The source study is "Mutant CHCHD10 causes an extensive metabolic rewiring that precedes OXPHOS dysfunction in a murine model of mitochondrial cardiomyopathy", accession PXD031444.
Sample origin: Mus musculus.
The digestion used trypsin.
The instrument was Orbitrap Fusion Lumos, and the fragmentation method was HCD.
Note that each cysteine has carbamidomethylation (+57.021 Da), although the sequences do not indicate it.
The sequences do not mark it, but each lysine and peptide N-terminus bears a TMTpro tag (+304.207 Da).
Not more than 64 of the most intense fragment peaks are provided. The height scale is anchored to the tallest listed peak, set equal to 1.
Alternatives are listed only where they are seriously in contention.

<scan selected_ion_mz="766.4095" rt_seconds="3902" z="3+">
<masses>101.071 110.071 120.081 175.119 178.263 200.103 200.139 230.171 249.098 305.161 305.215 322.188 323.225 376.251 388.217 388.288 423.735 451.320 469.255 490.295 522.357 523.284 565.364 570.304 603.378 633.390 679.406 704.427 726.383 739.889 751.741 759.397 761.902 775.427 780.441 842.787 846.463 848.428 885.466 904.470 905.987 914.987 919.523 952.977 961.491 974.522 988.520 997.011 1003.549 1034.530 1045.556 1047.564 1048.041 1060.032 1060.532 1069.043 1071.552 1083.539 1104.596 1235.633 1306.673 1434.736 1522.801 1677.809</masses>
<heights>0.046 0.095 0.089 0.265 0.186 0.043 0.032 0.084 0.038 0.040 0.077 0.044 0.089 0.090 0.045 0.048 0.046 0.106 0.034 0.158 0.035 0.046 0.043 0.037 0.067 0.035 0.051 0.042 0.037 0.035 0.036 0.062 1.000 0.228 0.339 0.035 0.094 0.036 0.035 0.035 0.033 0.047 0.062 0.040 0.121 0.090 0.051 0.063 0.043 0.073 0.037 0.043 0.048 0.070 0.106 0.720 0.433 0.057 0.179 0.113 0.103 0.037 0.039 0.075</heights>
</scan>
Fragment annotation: 175.119 = y1, 322.188 = y2, 469.255 = y3, 570.304 = y4, 780.441 = y6, 726.383 = y12 2+, 1522.801 = y13, 761.902 = y13 2+, 904.470 = y16 2+, 961.491 = y17 2+, 376.251 = b1, 490.295 = b2, 603.378 = b3, 775.427 = b5, 846.463 = b6, 974.522 = b7, 1045.556 = b8, 759.397 = b12 2+, 914.987 = b15 2+, 988.520 = b16 2+, 305.161 = y2-NH3, 919.523 = y7-NH3, 1104.596 = y9-NH3, 1235.633 = y10-NH3, 1306.673 = y11-NH3, 1434.736 = y12-NH3, 1677.809 = y15-NH3, 952.977 = y17-NH3 2+, 905.987 = b15-H2O 2+, 200.103 = int AQ, 101.071 = immonium Q, 120.081 = immonium F, 305.215 = whole tag
Peptide call: ANIGDAQAMGQRPITFFR
Estimated confidence: 99%
Other contenders: none in contention
Modified residues: only the fixed ones
Formula: C95[13C]7H162N28[15N]2O28S
Mass error: -0.2 ppm
Explained intensity: 57%
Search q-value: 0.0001
Source protein: Alanine aminotransferase 1 (Gpt, Q8QZR5)
Location: 66-83
Protein's organism: Mus musculus
Measured neutral mass: 2296.207 Da
Order taken from the database: G4-D5, M9-R12, P13-I14